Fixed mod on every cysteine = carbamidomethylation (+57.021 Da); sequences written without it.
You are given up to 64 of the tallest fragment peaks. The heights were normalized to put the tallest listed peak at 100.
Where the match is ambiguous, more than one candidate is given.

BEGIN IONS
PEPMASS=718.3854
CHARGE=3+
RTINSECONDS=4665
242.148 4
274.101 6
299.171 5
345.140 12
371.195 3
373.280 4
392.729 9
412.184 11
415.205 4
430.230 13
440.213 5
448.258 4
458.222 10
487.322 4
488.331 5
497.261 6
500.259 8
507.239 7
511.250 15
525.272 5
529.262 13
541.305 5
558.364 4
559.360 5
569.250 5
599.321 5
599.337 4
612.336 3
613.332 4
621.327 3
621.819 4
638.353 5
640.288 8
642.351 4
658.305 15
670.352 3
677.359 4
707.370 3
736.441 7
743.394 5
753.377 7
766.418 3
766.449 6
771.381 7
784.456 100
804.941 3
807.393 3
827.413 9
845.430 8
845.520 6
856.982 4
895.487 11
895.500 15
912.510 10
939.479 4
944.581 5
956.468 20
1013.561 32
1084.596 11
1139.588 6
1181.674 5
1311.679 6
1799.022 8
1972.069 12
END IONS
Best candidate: TGDALAELGQLATQPEANIIK (0.99)
Mods: none
Elemental formula: C93H157N25O33
Theoretical neutral mass: 2152.1376 Da
Precursor mass error: -1.5 ppm
Share of listed intensity explained: 65%
Bonds covered: 14 of 20
Observed mass: 2152.134 Da
Order taken from the database: T1-D3, G9-Q10, P15-E16, I19-K21
Explained peaks: 242.148 internal-QL; 274.101 b3; 299.171 internal-LGQ; 345.140 b4; 371.195 internal-DALA; 373.280 y3; 392.729 y7²⁺; 412.184 internal-PEAN; 430.230 a5; 440.213 b5-H2O; 458.222 b5; 487.322 y4; 511.250 b6-H2O; 529.262 b6; 558.364 y5; 599.337 y11²⁺; 638.353 internal-PEANII; 640.288 b7-H2O; 658.305 b7; 743.394 a8; 753.377 b8-H2O; 766.449 y7-H2O; 771.381 b8; 784.456 y7; 895.487 y8-NH3; 912.510 y8; 956.468 b10; 1013.561 y9; 1084.596 y10

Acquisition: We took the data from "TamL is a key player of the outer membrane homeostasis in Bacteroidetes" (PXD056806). The sample originates from Flavobacterium johnsoniae. Sample conditions: medium: CYE medium. Protease used: trypsin. The measurements were made on timsTOF Pro.